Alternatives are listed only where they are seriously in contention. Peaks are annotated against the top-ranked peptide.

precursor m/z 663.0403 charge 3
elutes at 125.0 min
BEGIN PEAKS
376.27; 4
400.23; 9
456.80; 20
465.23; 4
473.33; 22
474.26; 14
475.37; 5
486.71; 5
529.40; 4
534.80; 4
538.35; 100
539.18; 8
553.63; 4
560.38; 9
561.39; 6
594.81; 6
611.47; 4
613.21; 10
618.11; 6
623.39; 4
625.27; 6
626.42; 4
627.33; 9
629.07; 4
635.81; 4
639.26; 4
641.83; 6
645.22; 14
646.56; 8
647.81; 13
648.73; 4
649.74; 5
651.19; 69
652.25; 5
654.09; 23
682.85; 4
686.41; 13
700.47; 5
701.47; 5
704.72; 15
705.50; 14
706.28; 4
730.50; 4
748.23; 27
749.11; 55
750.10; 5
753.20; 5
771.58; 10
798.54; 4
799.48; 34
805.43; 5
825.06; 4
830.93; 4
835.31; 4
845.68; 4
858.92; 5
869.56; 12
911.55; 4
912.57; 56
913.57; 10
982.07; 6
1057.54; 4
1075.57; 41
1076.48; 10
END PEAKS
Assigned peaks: 400.23 b5^2+; 456.80 b6^2+; 538.35 y9^2+; 594.81 y10^2+; 651.19 y11^2+; 686.41 b4; 771.58 b11^2+ or a5; 799.48 b5; 869.56 b13-H2O^2+; 912.57 b6; 913.57 b6 iso1; 1075.57 y9; 1076.48 y9 iso1
Call: (tmt)-LEDVLIPEQQFTLGR
P(correct): 0.90
Alternatives: none in contention
Calculated monoisotopic mass: 1986.0989 Da | Explained intensity: 49% | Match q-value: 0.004 | Taxon: Homo sapiens | Neutral mass: 1986.099 Da | Order not fixed by the main ion series: L1-V4, P7-R15

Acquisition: In terms of species, the sample is from Homo sapiens. Recorded for this sample: fraction: 5. Digestion was done with trypsin. Acquisition details: instrument Orbitrap Fusion Lumos, fragmentation CID. Low-resolution MS/MS; allow 0.5 m/z on fragment masses.